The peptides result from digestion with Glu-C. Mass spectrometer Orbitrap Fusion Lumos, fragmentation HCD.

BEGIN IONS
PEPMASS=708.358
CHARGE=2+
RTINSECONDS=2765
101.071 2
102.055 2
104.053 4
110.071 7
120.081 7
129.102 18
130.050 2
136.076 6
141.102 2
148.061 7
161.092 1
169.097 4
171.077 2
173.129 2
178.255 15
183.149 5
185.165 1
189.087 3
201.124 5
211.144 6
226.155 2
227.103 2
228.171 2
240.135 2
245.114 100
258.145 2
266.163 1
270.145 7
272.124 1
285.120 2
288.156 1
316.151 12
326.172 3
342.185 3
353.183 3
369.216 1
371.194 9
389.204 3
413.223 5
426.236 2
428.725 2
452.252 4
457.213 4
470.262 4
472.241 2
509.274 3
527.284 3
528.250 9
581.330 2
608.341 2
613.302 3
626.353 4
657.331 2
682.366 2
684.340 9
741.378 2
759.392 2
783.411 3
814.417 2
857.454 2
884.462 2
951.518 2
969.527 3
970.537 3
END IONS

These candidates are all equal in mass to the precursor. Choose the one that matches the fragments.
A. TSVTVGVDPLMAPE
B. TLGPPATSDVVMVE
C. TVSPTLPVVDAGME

Result: A, TSVTVGVDPLMAPE. Counting the matched b and y ions gives 9 for A, 2 for B and 3 for C.

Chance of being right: 0.99
Peak labels: 148.061 is y1, 245.114 is y2, 316.151 is y3, 657.331 is y6, 189.087 is b2, 288.156 is b3, 389.204 is b4, 759.392 is b8, 969.527 is b10, 130.050 is y1-H2O, 227.103 is y2-H2O, 171.077 is b2-H2O, 270.145 is b3-H2O, 371.194 is b4-H2O, 470.262 is b5-H2O, 527.284 is b6-H2O, 626.353 is b7-H2O, 741.378 is b8-H2O, 951.518 is b10-H2O, 161.092 is a2, 141.102 is internal-AP-CO, 169.097 is internal-AP, 173.129 is internal-VT-CO, 183.149 is internal-PL-CO, 201.124 is internal-VT, 211.144 is internal-PL, 240.135 is internal-TVG-H2O, 258.145 is internal-TVG, 272.124 is internal-GVD, 326.172 is internal-DPL, 342.185 is internal-PLM, 413.223 is internal-PLMA, 457.213 is internal-DPLM, 102.055 is Imm-E, 104.053 is Imm-M, 970.537 is b10 isotope